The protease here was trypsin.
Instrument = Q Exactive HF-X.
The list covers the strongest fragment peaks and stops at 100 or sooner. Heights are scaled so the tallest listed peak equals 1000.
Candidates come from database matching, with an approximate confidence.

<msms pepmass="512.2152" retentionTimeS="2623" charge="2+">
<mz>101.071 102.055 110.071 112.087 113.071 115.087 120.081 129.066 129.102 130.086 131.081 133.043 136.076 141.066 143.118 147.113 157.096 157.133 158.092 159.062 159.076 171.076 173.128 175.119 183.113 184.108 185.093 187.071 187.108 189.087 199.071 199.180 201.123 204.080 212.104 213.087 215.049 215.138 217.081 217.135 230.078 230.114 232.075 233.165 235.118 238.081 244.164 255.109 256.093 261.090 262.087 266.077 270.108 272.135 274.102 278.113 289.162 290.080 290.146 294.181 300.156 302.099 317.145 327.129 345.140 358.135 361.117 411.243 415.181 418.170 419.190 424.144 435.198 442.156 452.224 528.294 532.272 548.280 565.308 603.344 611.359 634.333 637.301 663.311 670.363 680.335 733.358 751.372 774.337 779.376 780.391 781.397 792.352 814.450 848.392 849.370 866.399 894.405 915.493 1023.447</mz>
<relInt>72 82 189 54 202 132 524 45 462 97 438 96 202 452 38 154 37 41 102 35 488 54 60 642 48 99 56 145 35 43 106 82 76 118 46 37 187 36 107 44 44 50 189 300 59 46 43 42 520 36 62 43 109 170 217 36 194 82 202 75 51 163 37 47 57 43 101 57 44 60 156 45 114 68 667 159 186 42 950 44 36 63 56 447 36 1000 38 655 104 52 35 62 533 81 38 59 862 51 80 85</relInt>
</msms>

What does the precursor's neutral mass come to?
The calculation (m/z − 1.00728) × 2 returns 1022.416 Da.

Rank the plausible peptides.
AC[Carbamidomethyl]EMIEDR
Estimated probability: 99%
Close rivals: none in contention

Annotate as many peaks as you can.
mz,ion
175.119,y1
792.352,y6
663.311,y5
290.146,y2
232.075,b2
532.272,y4
272.135,y2-H2O
419.190,y3
204.080,a2
774.337,y6-H2O
158.092,y1-NH3
361.117,b3
133.043,imm(C(cam))
102.055,imm(E)
112.087,imm(R-NH3)

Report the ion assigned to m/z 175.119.
m/z 175.119 represents y1, namely the last residue (R), charge 1+.

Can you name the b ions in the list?
b2 and b3.